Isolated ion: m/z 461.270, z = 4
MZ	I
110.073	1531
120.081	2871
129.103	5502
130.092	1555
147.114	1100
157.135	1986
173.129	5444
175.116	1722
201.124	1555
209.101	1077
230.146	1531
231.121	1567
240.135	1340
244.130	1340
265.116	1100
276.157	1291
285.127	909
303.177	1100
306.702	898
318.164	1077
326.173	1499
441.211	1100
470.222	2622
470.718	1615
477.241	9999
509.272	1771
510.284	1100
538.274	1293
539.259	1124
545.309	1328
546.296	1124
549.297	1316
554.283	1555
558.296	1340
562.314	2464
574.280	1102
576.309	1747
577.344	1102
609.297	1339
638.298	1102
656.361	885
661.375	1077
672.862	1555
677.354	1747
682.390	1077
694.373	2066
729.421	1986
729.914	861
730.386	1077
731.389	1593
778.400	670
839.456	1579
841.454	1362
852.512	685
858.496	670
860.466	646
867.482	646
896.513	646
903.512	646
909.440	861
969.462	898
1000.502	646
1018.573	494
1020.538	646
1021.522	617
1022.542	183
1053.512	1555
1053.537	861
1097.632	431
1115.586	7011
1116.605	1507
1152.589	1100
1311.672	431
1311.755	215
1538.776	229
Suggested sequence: TVAILTKPDLIDKGTEK [0.99]
Molecular formula: C82H144N20O27 | Explained intensity: 33% | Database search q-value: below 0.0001 | Precursor neutral mass: 1841.051 Da
Peak assignments:
129.103 y1-H2O
147.114 y1
173.129 a2
201.124 b2
209.101 y4-NH3++
276.157 y2
326.173 int(PDL)
549.297 y10-H2O++
554.283 int(PDLID)
558.296 y10++
562.314 y5
672.862 y12++
677.354 y6
729.421 y13++
903.512 y8
1115.586 y10

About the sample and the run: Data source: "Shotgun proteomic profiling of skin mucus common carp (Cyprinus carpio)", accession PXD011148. The origin of the sample is Cyprinus carpio. Sample details: material: skin mucus; treatment: Ichthyophthirius multifiliis exposure by cohabitation; time: 9 days post-exposure; group: exposed 9 days. For digestion, trypsin was used. The experiment used TripleTOF 5600 as its mass spectrometer.